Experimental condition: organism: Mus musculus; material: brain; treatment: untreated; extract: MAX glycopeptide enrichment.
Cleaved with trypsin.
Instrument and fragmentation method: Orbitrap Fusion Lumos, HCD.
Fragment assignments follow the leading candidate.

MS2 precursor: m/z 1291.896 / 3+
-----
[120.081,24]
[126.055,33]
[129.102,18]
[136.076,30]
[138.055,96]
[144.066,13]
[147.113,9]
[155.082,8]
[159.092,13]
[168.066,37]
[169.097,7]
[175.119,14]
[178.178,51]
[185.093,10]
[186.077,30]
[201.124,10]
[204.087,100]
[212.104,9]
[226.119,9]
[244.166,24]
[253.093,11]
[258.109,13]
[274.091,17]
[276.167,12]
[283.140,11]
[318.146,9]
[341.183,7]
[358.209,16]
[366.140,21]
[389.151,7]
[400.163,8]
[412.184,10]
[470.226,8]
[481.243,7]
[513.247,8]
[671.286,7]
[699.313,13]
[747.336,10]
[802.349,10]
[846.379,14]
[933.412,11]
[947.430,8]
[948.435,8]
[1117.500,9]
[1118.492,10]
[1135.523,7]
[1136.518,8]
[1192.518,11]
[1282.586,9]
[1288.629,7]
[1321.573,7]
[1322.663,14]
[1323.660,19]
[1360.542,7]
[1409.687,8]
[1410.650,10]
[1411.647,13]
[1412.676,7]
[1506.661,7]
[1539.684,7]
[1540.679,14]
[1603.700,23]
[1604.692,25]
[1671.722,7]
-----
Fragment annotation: no assignments
ID: none found
Measured neutral mass: 3872.666 Da